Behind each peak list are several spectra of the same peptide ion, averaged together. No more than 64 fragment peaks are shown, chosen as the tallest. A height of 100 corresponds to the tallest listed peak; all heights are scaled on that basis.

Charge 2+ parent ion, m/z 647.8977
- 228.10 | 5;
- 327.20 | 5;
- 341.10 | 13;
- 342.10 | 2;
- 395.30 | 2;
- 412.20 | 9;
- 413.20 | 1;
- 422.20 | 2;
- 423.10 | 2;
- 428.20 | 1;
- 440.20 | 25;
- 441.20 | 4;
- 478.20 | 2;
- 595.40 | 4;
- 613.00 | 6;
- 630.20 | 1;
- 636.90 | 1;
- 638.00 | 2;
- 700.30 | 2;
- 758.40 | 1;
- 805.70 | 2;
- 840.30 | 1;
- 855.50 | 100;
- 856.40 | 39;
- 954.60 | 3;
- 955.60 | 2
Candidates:
1. LNLVPYPPLLR [99%]
Calculated mass: 1293.7809 Da; Bonds covered: 4 of 10
Fragment matches:
- 228.10 | 5 b2;
- 327.20 | 5 unassigned;
- 341.10 | 13 b3;
- 342.10 | 2 unassigned;
- 395.30 | 2 unassigned;
- 412.20 | 9 a4;
- 413.20 | 1 unassigned;
- 422.20 | 2 unassigned;
- 423.10 | 2 b4-NH3;
- 428.20 | 1 unassigned;
- 440.20 | 25 b4;
- 441.20 | 4 b4+i;
- 478.20 | 2 unassigned;
- 595.40 | 4 y5;
- 613.00 | 6 unassigned;
- 630.20 | 1 unassigned;
- 636.90 | 1 unassigned;
- 638.00 | 2 unassigned;
- 700.30 | 2 unassigned;
- 758.40 | 1 unassigned;
- 805.70 | 2 unassigned;
- 840.30 | 1 unassigned;
- 855.50 | 100 y7;
- 856.40 | 39 y7+i;
- 954.60 | 3 y8;
- 955.60 | 2 y8+i

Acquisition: Sample: Rattus norvegicus. Fragmentation was carried out by CID. MS2 resolution: low (0.5 m/z tolerance).